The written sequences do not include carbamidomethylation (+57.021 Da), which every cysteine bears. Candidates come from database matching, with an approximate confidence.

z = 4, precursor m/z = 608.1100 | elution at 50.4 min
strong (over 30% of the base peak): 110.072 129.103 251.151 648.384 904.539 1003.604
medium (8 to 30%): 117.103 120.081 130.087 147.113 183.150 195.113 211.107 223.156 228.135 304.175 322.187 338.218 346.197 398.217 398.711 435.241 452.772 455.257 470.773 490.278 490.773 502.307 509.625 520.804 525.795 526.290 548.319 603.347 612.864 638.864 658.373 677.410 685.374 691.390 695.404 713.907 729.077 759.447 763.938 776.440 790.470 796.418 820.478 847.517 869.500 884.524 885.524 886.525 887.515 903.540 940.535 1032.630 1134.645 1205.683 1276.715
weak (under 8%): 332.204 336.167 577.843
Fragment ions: 147.11: y1 +K | 677.41: y5 | 847.52: y7 +GL | 904.54: y8 +G | 452.77: y8++ | 1003.60: y9 +V | 502.31: y9++ | 1134.65: y10 +M | 1205.68: y11 +A | 603.35: y11++ | 1276.72: y12 +A | 638.86: y12++ | 695.40: y13++ +L | 763.94: y14++ +H | 509.63: y14+++ | 820.48: y15++ +I | 691.39: b6 | 346.20: b6++ | 903.54: b8 +VI | 520.80: b9++ +H | 612.86: b11++ +LA | 648.38: b12++ +A | 713.91: b13++ +M | 129.10: y1-H2O | 130.09: y1-NH3 | 887.52: y8-NH3 | 338.22: b3-H2O | 885.52: b8-H2O | 223.16: int IH-CO | 228.14: int VQ | 251.15: int IH | 304.18: int FR | 322.19: int HLA | 336.17: int PTH | 548.32: int PTHVI | 685.37: int PTHVIH | 110.07: imm H | 120.08: imm F
Proposed peptides:
* KVQPTHVIHLAAMVGGLFRNIK, probability 0.90
PTMs: none | Molecular formula: C111H185N33O26S | Bonds covered: 12 of 21 | Source protein: GDP-L-fucose synthase (GFUS, Q13630) | Residues the ladder does not order: K1-H6, G16-L17, F18-I21

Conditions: The sample derives from Homo sapiens. The peptide ions were fragmented by HCD.